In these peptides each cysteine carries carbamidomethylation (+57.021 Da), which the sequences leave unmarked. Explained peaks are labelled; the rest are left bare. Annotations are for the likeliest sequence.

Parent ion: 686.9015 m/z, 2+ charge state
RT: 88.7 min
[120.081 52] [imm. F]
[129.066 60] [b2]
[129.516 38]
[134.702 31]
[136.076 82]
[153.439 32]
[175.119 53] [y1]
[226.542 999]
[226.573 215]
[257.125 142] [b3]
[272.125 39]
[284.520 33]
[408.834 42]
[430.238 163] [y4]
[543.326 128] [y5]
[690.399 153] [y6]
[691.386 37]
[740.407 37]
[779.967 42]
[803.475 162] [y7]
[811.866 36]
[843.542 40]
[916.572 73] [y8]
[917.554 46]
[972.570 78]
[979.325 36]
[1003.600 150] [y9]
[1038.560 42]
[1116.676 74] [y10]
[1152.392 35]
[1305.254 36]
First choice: GAQLSLLFLPTGR, 0.99
Chemical formula: C63H105N17O17; Calculated mass: 1371.7874 Da; Precursor error: +0.7 ppm; Intensity explained: 38%; Bonds covered: 9 of 12; Source protein: Kynureninase (BNA5, S8EM43)

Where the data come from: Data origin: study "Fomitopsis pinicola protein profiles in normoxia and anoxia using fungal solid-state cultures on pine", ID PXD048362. The sample was sourced from Fomitopsis pinicola. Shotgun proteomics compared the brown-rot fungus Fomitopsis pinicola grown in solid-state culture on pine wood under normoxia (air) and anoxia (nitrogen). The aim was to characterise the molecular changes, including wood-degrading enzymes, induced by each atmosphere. The proteins were cleaved with trypsin. Recorded on Orbitrap Exploris 480.